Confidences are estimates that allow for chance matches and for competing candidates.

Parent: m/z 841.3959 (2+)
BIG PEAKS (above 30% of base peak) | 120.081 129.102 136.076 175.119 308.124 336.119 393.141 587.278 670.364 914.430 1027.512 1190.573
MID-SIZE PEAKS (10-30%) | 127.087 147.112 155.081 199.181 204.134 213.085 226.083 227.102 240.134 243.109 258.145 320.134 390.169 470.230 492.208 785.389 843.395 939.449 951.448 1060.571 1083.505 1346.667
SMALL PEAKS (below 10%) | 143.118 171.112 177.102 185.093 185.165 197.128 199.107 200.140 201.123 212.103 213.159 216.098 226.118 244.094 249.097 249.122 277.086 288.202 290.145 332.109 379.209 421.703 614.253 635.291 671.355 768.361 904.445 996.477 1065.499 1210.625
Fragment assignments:
ion	m/z
y1 +R	175.119
y2 +L	288.202
y6	670.364
y7 +D	785.389
y8 +E	914.430
y9 +L	1027.512
y10 +Y	1190.573
y12 +GV	1346.667
b2 +(cam)-DY	336.119
b3 +G	393.141
b4 +V	492.208
b6 +YL	768.361
y10-NH3 2+	587.278
a2	308.124
internal EDS	332.109
imm Y	136.076
Assignment: (cam)-DYGVYLEDSGHTLR 60%
Precursor neutral mass: 1680.777 Da

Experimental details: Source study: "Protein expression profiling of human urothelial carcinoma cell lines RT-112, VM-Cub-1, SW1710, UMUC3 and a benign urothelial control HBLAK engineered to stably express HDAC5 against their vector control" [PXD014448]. Sample from Homo sapiens. Experimental condition: strain: RT-112; material: cultured cells; genotype: HDAC5 overexpression (lentiviral); health: urothelial carcinoma; medium: DMEM GlutaMAX with 10% fetal calf serum. Enzyme: trypsin. Spectra were recorded on Q Exactive using HCD fragmentation.